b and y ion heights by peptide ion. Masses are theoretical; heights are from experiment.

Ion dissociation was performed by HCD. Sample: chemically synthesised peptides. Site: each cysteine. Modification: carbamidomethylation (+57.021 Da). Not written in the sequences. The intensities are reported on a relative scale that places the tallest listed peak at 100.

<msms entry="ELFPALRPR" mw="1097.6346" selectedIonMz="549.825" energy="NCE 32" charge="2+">
<mz_values>175.119 243.134 271.182 272.172 355.227 390.202 428.273 428.761 485.303 612.394 709.447 827.477 856.515 924.530</mz_values>
<intensity_values>16 70 2 12 97 4 3 76 31 11 100 6 19 4</intensity_values>
<label>"y1" "b2" "y4++" "y2" "y6++" "b3" "y3" "y7++" "y8++" "y5" "y6" "b7" "y7" "b8"</label>
</msms>

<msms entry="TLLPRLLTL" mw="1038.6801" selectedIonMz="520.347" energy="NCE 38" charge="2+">
<mz_values>132.102 215.139 233.150 291.192 328.223 347.734 356.739 581.377 615.419 694.461 712.472 807.545 825.556 908.593 938.640</mz_values>
<intensity_values>6 47 7 1 2 1 1 6 3 9 100 6 48 1 3</intensity_values>
<label>"y1" "b2" "y2" "b5++" "b3" "b6++" "y6++" "b5" "y5" "b6" "y6" "b7" "y7" "b8" "y8"</label>
</msms>

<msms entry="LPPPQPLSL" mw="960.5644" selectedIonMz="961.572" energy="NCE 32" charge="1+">
<mz_values>211.144 308.197 429.271 533.308 630.361 654.382 743.445 751.435 830.477 848.488</mz_values>
<intensity_values>16 5 15 21 3 9 5 100 3 53</intensity_values>
<label>"b2" "b3" "y4" "b5" "b6" "y6" "b7" "y7" "b8" "y8"</label>
</msms>

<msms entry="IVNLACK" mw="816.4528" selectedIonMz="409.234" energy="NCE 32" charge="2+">
<mz_values>147.113 213.160 307.143 327.203 378.181 491.265 605.308 704.376</mz_values>
<intensity_values>26 24 83 14 57 25 100 50</intensity_values>
<label>"y1" "b2" "y2" "b3" "y3" "y4" "y5" "y6"</label>
</msms>

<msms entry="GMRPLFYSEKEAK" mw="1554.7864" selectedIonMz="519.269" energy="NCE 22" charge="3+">
<mz_values>147.113 173.089 218.150 238.147 345.170 346.185 347.193 351.691 427.716 433.223 475.287 476.739 501.251 555.307 604.330 606.319 669.829 684.370 691.362 702.376 705.348 854.425 865.439 952.471 1081.514</mz_values>
<intensity_values>9 5 55 4 4 11 3 7 18 14 5 7 14 21 11 6 100 4 37 41 18 16 9 2 5</intensity_values>
<label>"y1" "b3++" "y2" "y4++" "b3" "y6++" "y3" "b6++" "y7++" "b7++" "y4" "b8++" "y8++" "b5" "y5" "y10++" "b11++" "y11++" "y6" "b6" "b12++" "y7" "b7" "b8" "b9"</label>
</msms>

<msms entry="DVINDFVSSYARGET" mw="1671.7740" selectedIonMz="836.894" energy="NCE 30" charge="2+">
<mz_values>120.066 215.103 328.187 442.230 462.231 533.268 557.257 696.331 704.325 783.363 803.393 870.395 969.464 1116.532 1231.559 1345.602 1367.659 1458.686</mz_values>
<intensity_values>3 48 14 5 13 14 10 14 7 24 2 100 50 28 22 35 2 6</intensity_values>
<label>"y1" "b2" "b3" "b4" "y4" "y5" "b5" "y6" "b6" "y7" "b7" "y8" "y9" "y10" "y11" "y12" "b12" "y13"</label>
</msms>

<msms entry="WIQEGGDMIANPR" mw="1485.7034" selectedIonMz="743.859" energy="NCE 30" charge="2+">
<mz_values>175.119 272.172 300.171 386.215 428.229 457.252 557.272 570.336 594.277 701.376 786.342 816.403 873.425 930.446 1059.489 1187.547 1300.631</mz_values>
<intensity_values>3 100 21 11 12 25 3 12 3 20 1 8 13 50 45 46 5</intensity_values>
<label>"y1" "y2" "b2" "y3" "b3" "y4" "b4" "y5" "y11++" "y6" "b7" "y7" "y8" "y9" "y10" "y11" "y12"</label>
</msms>